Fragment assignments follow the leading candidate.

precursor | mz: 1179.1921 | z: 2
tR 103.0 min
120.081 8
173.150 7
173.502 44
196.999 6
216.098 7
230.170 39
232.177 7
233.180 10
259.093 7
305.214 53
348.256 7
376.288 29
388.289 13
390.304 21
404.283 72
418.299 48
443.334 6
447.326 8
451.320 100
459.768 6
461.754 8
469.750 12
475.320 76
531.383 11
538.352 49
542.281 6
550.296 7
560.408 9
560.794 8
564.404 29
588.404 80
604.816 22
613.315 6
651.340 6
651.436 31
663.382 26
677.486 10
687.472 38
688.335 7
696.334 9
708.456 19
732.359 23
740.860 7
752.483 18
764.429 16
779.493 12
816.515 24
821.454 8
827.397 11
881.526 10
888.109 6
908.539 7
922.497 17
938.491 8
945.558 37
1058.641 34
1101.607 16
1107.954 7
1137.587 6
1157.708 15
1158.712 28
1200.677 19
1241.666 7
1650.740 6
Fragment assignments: y1 = 451.320, y2 = 564.404, y3 = 651.436, y4 = 752.483, y5 = 881.526, y7 = 1101.607, y8 = 1200.677, b1 = 404.283, b2 = 475.320, b3 = 588.404, b4 = 687.472, b5 = 816.515, b6 = 945.558, b7 = 1058.641, b8 = 1157.708, a1 = 376.288, a2 = 447.326, a3 = 560.408, EE internal = 259.093, intact tag = 305.214
Candidate: [TMTpro]-VAIVEELVVGYETSLK[TMTpro], almost certain, 99%
PTMs: a TMTpro tag on the N-terminus and a TMTpro tag on K16
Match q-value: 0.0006
Protein match: N(alpha)-acetyltransferase 15, NatA auxiliary subunit (Naa15, D3ZD89)
Location: 339-354
Taxon: Rattus norvegicus
Neutral mass: 2356.370 Da
Residues whose order the peaks leave open: G10-Y11

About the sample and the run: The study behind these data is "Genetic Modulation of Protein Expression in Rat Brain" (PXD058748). Material from Rattus norvegicus was analysed. Protein cleavage by trypsin. Spectra were acquired by HCD fragmentation; the instrument was Orbitrap Fusion.